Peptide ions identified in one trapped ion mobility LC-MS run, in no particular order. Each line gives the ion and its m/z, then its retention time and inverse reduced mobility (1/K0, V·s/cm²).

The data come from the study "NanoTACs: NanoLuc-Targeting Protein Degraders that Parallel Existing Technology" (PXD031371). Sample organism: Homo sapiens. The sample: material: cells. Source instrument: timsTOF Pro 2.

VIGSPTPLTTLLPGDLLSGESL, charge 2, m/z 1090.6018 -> 1/K0 1.194, RT 117.5 min
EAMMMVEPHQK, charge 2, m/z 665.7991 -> 1/K0 0.961, RT 43.6 min
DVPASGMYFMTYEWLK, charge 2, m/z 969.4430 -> 1/K0 1.132, RT 110.8 min
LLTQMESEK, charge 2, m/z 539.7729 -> 1/K0 0.851, RT 44.0 min
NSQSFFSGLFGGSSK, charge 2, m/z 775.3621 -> 1/K0 1.009, RT 95.8 min
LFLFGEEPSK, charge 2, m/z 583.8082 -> 1/K0 0.889, RT 84.8 min
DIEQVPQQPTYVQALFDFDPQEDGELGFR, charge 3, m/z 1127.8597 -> 1/K0 1.051, RT 114.1 min
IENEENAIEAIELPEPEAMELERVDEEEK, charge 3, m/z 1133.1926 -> 1/K0 1.078, RT 101.6 min
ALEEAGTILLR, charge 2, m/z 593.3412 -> 1/K0 0.902, RT 76.5 min
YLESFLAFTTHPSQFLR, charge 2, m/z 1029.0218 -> 1/K0 1.245, RT 103.5 min
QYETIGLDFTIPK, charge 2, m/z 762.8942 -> 1/K0 1.007, RT 95.9 min
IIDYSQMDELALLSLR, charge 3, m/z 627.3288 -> 1/K0 0.890, RT 108.9 min
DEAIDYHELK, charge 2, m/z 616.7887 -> 1/K0 0.912, RT 51.6 min
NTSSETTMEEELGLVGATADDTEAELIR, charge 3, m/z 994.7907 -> 1/K0 1.155, RT 109.2 min
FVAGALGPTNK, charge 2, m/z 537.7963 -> 1/K0 0.846, RT 48.9 min
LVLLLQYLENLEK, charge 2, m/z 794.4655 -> 1/K0 1.046, RT 114.9 min
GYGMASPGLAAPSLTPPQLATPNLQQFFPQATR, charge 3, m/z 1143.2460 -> 1/K0 1.134, RT 110.5 min
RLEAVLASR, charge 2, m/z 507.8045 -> 1/K0 0.852, RT 40.8 min
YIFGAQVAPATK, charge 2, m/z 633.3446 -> 1/K0 0.927, RT 66.0 min
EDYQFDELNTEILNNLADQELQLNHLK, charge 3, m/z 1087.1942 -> 1/K0 1.071, RT 110.6 min
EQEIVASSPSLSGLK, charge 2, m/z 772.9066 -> 1/K0 1.020, RT 70.2 min
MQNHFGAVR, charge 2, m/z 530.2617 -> 1/K0 0.841, RT 33.3 min
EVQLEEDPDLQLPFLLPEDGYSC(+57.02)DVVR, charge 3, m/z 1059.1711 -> 1/K0 1.049, RT 111.8 min
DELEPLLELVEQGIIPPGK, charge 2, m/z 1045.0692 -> 1/K0 1.178, RT 116.9 min
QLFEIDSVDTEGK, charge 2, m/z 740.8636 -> 1/K0 0.987, RT 79.4 min
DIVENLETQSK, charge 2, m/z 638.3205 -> 1/K0 0.911, RT 63.8 min
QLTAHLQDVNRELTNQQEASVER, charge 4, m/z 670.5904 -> 1/K0 0.928, RT 65.9 min
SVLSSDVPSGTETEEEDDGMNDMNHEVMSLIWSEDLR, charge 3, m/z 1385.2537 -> 1/K0 1.200, RT 109.6 min
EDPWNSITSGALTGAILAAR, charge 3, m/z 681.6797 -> 1/K0 0.937, RT 108.7 min
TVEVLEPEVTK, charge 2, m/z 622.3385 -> 1/K0 0.897, RT 60.1 min
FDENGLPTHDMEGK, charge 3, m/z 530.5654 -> 1/K0 0.792, RT 54.9 min
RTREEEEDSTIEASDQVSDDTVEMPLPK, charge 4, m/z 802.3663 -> 1/K0 1.017, RT 75.6 min
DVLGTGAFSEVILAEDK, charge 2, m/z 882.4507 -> 1/K0 1.158, RT 102.5 min
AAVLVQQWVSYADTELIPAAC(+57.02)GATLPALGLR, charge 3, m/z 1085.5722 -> 1/K0 1.122, RT 116.7 min
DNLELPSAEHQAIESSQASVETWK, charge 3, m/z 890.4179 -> 1/K0 1.086, RT 88.2 min
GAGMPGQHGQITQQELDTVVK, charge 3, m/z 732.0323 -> 1/K0 0.870, RT 66.6 min
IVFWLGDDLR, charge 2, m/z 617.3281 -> 1/K0 0.924, RT 100.3 min
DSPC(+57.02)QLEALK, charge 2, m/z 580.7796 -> 1/K0 0.864, RT 55.5 min
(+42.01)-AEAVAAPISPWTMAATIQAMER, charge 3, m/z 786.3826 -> 1/K0 1.022, RT 118.1 min